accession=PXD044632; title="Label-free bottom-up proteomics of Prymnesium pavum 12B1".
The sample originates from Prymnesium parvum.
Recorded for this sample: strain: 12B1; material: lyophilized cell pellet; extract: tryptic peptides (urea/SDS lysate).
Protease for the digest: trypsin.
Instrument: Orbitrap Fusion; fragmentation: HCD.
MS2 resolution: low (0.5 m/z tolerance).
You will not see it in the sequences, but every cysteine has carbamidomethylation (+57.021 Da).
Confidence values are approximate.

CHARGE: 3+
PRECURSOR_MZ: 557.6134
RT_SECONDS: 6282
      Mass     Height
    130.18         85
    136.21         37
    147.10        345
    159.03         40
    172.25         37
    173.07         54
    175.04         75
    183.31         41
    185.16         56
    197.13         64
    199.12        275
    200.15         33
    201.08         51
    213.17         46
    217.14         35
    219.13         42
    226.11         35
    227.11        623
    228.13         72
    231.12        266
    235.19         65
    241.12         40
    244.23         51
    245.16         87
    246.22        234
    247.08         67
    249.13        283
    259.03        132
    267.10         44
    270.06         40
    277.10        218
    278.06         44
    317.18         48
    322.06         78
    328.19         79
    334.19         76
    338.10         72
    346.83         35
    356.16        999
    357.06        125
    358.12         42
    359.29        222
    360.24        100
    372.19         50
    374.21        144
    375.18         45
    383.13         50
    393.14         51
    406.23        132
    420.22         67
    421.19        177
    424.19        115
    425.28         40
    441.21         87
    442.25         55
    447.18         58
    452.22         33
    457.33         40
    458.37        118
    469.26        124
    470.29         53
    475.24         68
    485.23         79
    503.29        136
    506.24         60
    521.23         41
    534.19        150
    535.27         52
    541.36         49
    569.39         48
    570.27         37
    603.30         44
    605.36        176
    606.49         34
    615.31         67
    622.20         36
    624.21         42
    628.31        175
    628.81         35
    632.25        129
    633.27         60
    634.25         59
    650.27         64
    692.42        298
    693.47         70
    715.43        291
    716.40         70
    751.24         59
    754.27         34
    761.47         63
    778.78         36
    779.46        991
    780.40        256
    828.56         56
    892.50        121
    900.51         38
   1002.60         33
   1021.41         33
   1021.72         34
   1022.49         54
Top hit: EFFPEEISSM[Oxidation]VLVK
Confidence: secure
Monoisotopic mass: 1669.8273 Da | Error: -5.3 ppm | Matched intensity: 39% | Bonds covered: 11 of 13 | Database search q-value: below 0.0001 | Source protein: Heat shock protein 70 (AB1Y20_016190, A0AB34IEN1) | Organism: Prymnesium parvum | Measured neutral mass: 1669.818 Da
Identified fragments:
130.18 y1-NH3+ or b2-H2O++
147.10 y1+
246.22 y2+
249.13 a2+
277.10 b2+
359.29 y3+
406.23 b3-H2O+
424.19 b3+
425.28 b3+ isotope
458.37 y4+
503.29 b4-H2O+
521.23 b4+
534.19 b9++
605.36 y5+
606.49 y5+ isotope
632.25 b5-H2O+
633.27 b5-H2O+ isotope
650.27 b5+
692.42 y6+
693.47 y6+ isotope
779.46 y7+
780.40 y7+ isotope
892.50 y8+ or b7+